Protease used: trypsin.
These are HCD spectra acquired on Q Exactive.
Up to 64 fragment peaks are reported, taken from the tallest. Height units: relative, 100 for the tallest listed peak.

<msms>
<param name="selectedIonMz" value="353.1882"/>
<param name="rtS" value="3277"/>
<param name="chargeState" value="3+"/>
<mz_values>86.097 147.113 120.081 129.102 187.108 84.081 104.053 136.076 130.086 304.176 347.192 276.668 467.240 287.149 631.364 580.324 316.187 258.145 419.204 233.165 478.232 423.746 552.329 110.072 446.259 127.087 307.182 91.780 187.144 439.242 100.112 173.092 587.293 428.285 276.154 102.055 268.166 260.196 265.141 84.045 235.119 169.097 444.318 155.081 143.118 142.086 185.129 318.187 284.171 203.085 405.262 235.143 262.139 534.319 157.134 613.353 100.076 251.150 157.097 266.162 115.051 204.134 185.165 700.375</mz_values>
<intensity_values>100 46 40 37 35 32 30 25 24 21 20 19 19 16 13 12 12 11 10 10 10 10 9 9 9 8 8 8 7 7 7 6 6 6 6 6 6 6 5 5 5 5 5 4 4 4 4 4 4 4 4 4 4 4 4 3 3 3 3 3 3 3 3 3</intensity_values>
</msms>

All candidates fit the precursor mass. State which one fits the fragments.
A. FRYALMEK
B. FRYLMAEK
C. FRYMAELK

B
Matched ions (b and y): 4 for A, 7 for B and 4 for C.

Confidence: 99%
Peaks accounted for: 84.05 E-18 immonium | 84.08 K-17 immonium | 86.10 L/I immonium | 102.06 E immonium | 104.05 M immonium | 120.08 F immonium | 129.10 y1-18 | 130.09 y1-17 | 136.08 Y immonium | 147.11 y1 | 203.09 int MA | 258.15 y2-18 | 276.15 y2 | 287.15 b2-17 | 304.18 b2 | 347.19 y3 | 439.24 a3 | 467.24 b3 | 478.23 y4 | 552.33 a4 | 580.32 b4